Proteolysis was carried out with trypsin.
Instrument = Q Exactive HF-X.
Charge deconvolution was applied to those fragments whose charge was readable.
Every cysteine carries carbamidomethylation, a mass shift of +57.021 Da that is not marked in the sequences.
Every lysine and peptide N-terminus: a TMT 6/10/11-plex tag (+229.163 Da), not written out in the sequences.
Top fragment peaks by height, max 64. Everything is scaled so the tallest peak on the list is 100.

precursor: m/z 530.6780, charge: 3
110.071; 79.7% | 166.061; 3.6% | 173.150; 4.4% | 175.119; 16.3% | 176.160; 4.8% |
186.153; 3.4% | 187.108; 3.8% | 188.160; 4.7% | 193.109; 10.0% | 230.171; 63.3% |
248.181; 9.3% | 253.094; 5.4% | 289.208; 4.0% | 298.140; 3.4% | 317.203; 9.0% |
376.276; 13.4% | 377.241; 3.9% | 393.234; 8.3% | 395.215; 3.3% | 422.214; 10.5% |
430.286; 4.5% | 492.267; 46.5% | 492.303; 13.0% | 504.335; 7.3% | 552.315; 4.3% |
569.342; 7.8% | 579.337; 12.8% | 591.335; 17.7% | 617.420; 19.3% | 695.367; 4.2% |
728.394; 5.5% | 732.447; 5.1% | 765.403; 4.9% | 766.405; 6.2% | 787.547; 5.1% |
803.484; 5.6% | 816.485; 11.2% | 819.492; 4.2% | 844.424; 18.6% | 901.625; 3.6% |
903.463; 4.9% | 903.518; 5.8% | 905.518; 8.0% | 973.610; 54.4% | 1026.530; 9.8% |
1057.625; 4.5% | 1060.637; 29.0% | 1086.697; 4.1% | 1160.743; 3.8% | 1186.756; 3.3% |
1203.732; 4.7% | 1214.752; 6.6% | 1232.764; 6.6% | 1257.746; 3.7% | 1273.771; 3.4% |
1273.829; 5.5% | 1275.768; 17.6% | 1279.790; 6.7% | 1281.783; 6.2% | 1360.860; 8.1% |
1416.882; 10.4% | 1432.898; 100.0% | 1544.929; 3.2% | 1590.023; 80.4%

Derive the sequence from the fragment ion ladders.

The uncharged mass of the precursor at m/z 530.6780 (3+) is 1589.012 Da.

y series from the C-terminal end, starting value H2O + H+ (19.018):
y1 376.276: +357.258 = K(+229.16)
y2 504.335: +128.059 = Q
y3 617.420: +113.085 = L/I
y4 732.447: +115.027 = D
y5 803.484: +71.037 = A
y6 1160.743: +357.259 = K(+229.16)
y7 1273.829: +113.086 = L/I
Step from the final y ion to the whole peptide (MH+): 316.19 = S with the terminal +229.16

The b series is read from the N-terminus and starts from a proton (1.007):
b1 317.203: +316.196 = S with the terminal +229.16
b2 430.286: +113.083 = L/I
b3 787.547: +357.261 = K(+229.16)
b? 973.610: +186.063 = a gap, perhaps W, or A + D, or E + G
b? 1086.697: +113.087 = L/I
b? 1214.752: +128.055 = Q
End of the b ladder to MH+ - H2O: 357.26 = K(+229.16)

The matched sequence, SLKADLQK, has a theoretical mass of 1589.012 Da. The masses do not tell L from I, so that choice is not read from the ladders.

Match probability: 99%
Peaks accounted for: 230.171 is cleaved tag, 289.208 is a1, 317.203 is b1, 376.276 is y1, 430.286 is b2, 504.335 is y2, 617.420 is y3, 732.447 is y4, 787.547 is b3, 803.484 is y5, 973.610 is b5, 1086.697 is b6, 1160.743 is y6, 1186.756 is a7, 1214.752 is b7, 1273.829 is y7, 1590.023 is p